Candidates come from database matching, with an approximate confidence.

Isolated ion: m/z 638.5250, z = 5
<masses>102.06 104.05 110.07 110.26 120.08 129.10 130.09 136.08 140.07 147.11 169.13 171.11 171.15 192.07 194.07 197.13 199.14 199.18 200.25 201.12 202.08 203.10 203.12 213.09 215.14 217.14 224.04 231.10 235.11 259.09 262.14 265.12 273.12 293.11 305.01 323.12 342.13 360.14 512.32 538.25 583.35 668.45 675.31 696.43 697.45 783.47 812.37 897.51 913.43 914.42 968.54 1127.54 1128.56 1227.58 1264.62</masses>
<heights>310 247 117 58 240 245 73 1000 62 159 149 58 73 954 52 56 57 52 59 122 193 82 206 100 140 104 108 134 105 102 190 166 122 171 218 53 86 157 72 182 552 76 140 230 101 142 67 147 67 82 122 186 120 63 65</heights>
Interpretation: ERLLALSNAYETEEIMVVTITHHFEDK
Confidence in the match: 0.99
Elemental formula: C141H222N36O46S
Theoretical neutral mass: 3187.5860 Da
Explained intensity: 67%
Bond coverage: 13 of 26
Measured neutral mass: 3187.589 Da
Interpreted peaks: 102.06 a1; 104.05 M immonium; 110.07 H immonium; 120.08 F immonium; 129.10 y1-H2O; 130.09 y1-NH3; 136.08 Y immonium; 147.11 y1; 171.15 internal VV-CO; 197.13 internal TI-H2O; 199.14 internal VV; 201.12 internal LS; 202.08 internal SN; 203.10 internal ET-CO; 213.09 internal ET-H2O; 215.14 internal TI; 231.10 internal ET; 259.09 internal EE; 262.14 y2; 265.12 internal YE-CO; 273.12 internal SNA; 293.11 internal YE; 512.32 b4; 538.25 y4; 583.35 b5; 675.31 y5; 696.43 b6; 783.47 b7; 812.37 y6; 897.51 b8; 913.43 y7; 968.54 b9; 1127.54 y9

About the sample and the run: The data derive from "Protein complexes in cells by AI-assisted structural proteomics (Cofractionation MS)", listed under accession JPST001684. Material from Bacillus subtilis subsp. subtilis str. 168 was analysed. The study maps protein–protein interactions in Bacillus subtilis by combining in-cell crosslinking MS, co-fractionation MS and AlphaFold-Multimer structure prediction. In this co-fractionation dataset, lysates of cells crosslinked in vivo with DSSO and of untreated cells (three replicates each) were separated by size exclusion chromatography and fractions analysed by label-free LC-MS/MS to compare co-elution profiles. Conditions of this sample: strain: 168. enzyme=trypsin. Spectrometer: Q Exactive.